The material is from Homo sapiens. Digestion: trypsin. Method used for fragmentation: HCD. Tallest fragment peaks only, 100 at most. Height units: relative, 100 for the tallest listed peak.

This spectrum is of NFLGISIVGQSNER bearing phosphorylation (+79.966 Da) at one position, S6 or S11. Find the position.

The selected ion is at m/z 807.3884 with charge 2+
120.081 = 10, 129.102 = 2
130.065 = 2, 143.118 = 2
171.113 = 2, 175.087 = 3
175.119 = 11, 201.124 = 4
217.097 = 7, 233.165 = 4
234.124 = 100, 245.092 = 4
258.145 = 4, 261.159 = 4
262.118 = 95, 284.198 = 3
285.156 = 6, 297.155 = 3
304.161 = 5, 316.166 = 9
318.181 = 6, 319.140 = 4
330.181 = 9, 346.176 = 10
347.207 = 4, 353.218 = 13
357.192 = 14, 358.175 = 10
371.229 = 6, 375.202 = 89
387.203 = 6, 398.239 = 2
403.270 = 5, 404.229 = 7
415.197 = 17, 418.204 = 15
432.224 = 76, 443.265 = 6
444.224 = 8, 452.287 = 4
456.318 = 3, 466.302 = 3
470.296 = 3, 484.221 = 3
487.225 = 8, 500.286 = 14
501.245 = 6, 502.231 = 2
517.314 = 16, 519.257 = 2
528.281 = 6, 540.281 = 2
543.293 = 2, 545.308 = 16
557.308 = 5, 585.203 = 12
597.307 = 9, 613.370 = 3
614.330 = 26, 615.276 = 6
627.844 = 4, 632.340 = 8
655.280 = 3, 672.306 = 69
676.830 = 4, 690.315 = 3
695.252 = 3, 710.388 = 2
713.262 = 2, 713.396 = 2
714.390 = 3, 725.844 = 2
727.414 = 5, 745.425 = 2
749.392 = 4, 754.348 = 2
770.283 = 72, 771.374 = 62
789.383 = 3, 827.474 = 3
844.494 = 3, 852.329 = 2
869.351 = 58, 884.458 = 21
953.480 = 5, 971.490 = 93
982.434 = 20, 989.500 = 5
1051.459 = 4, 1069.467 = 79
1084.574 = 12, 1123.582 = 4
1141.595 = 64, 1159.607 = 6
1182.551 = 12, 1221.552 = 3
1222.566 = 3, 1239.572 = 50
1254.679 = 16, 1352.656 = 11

S11 is the site: NFLGISIVGQS[Phospho]NER. Ion(s) y6 at 770.283, y7 at 869.351 and y8 at 982.434: match for S11, no match for S6.

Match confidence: 99%
Fragment matches:
  175.12 y1
  304.16 y2
  418.20 y3
  585.20 y4
  713.26 y5
  770.28 y6
  869.35 y7
  982.43 y8
  1069.47 y9
  1182.55 y10
  1239.57 y11
  1352.66 y12
  676.83 y12^2
  262.12 b2
  375.20 b3
  432.22 b4
  545.31 b5
  632.34 b6
  745.43 b7
  844.49 b8
  487.23 y4-H3PO4
  695.25 y5-H2O
  672.31 y6-H3PO4
  771.37 y7-H3PO4
  852.33 y7-NH3
  884.46 y8-H3PO4
  971.49 y9-H3PO4
  1051.46 y9-H2O
  1084.57 y10-H3PO4
  1141.60 y11-H3PO4
  1221.55 y11-H2O
  1254.68 y12-H3PO4
  627.84 y12-H3PO4^2
  245.09 b2-NH3
  357.19 b3-H2O
  358.18 b3-NH3
  415.20 b4-NH3
  528.28 b5-NH3
  614.33 b6-H2O
  727.41 b7-H2O
  827.47 b8-NH3
  234.12 a2
  347.21 a3
  404.23 a4
  517.31 a5
  143.12 int. LG-CO
  171.11 int. LG
  201.12 int. IS
  233.17 int. FL-CO
  258.15 int. GIS
  261.16 int. FL
  284.20 int. LGI
  285.16 int. VGQ
  318.18 int. FLG
  371.23 int. LGIS
  398.24 int. IVGQ
  120.08 immonium F